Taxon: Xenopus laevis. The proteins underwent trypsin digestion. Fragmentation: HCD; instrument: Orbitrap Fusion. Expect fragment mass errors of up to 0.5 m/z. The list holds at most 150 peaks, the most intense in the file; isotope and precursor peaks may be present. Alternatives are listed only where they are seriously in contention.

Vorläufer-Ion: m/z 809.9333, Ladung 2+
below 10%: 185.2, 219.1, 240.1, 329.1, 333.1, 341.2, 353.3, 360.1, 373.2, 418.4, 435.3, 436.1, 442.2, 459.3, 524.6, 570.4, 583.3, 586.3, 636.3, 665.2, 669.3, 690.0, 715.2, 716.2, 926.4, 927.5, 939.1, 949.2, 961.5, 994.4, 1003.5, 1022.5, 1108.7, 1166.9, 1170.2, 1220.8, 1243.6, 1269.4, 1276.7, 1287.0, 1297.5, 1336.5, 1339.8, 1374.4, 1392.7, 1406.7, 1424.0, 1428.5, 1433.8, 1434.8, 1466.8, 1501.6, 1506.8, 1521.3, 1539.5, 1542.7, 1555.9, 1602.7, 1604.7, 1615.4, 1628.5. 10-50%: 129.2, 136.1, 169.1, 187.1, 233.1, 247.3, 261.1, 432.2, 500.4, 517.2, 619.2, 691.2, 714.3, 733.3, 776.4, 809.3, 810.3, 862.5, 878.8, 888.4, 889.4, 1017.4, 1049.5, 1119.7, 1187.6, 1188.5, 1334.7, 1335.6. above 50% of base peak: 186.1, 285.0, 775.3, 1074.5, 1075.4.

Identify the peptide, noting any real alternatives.
GQVFIGELPQDFLR [confident]

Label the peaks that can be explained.
* 435.3 = y(3)
* 775.3 = y(6)
* 888.4 = y(7)
* 1017.4 = y(8)
* 1074.5 = y(9)
* 1187.6 = y(10)
* 1334.7 = y(11)
* 1433.8 = y(12)
* 186.1 = b(2)
* 285.0 = b(3)
* 432.2 = b(4)
* 500.4 = y(8)-H2O 2+
* 169.1 = b(2)-NH3
* 714.3 = b(7)-NH3
* 517.2 = a(5)
* 776.4 = y(6) iso1
* 1075.4 = y(9) iso1
* 1188.5 = y(10) iso1
* 1434.8 = y(12) iso1

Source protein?
Toll-interacting protein A (tollip-a, Q3B8H2), residues 10 to 23 (other genes whose proteins hold it: 1).